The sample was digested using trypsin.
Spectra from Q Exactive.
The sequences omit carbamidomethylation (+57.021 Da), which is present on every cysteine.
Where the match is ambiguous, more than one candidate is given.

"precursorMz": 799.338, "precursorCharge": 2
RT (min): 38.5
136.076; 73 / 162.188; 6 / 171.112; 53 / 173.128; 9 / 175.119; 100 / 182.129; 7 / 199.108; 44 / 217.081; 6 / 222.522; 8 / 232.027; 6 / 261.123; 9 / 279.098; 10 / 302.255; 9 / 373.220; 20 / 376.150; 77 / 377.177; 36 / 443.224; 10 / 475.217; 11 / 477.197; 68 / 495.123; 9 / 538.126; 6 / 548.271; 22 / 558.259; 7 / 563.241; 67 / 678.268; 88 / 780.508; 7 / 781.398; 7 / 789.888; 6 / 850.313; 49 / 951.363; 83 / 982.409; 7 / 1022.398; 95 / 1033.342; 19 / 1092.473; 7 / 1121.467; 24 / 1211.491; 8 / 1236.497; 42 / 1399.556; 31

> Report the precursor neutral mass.
That works out to 1596.661 Da: (m/z − 1.00728) × 2.

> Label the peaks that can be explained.
y1 +R	175.12
y3 +SD	377.18
y5 +AD	563.24
y6 +D	678.27
y8 +GN[Deamidated]	850.31
y9 +T	951.36
y10 +A	1022.40
y11 +V	1121.47
y12 +D	1236.50
y13 +Y	1399.56
b2 +TP	199.11
b4 +YD	477.20
b5-H2O	558.26
a2	171.11
internal-PY	261.12
internal-YD	279.10
internal-PYD	376.15
internal-PYDV	475.22
immonium Y	136.08

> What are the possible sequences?
TPYDVATGN[Deamidated]DADSDR (confidence 0.98)

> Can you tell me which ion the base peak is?
Peak m/z 175.119 -> y1: the last residue (R), charge 1+.

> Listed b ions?
b2 and b4.